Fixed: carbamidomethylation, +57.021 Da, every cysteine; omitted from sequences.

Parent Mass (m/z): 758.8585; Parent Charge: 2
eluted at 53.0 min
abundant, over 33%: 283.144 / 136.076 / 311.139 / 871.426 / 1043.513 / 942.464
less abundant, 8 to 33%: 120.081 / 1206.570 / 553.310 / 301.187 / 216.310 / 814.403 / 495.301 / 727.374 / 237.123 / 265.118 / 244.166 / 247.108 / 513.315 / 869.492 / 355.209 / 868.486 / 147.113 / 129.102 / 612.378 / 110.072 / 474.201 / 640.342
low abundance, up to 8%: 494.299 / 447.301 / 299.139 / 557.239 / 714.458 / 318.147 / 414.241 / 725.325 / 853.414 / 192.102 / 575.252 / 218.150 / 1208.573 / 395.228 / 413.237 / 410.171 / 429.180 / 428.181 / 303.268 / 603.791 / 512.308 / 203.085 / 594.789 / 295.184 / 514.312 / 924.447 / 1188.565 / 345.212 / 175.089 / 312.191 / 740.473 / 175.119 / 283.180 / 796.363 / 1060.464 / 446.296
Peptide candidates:
1) FYYTAGSSSPTHAK	confident, 99%
Modified residues: none | Chemical formula: C69H97N17O22 | Calculated mass: 1515.6994 Da | Bonds covered: 11 of 13 | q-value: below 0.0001 | Taxon: Homo sapiens | Precursor neutral mass: 1515.702 Da
Peak annotations: y1 +K (147.113) | y2 +A (218.150) | y3 +H (355.209) | y5 +PT (553.310) | y6 +S (640.342) | y7 +S (727.374) | y8 +S (814.403) | y9 +G (871.426) | y10 +A (942.464) | y11 +T (1043.513) | y12 +Y (1206.570) | y12++ (603.791) | b2 +FY (311.139) | b3 +Y (474.201) | b4 +T (575.252) | y1-H2O (129.102) | y9-H2O (853.414) | y10-H2O (924.447) | y12-H2O (1188.565) | y12-H2O++ (594.789) | b4-H2O (557.239) | a2 (283.144) | int(YT-CO) (237.123) | int(YT-H2O) (247.108) | int(YT) (265.118) | int(YYT-H2O) (410.171) | int(YYT) (428.181) | imm(H) (110.072) | imm(F) (120.081) | imm(Y) (136.076)

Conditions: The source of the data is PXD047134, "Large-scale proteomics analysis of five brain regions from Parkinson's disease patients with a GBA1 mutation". This one is from Homo sapiens. Sample details: material: brain tissue; clinical group: control. The peptides result from digestion with trypsin. Run on Q Exactive HF, fragmented with HCD.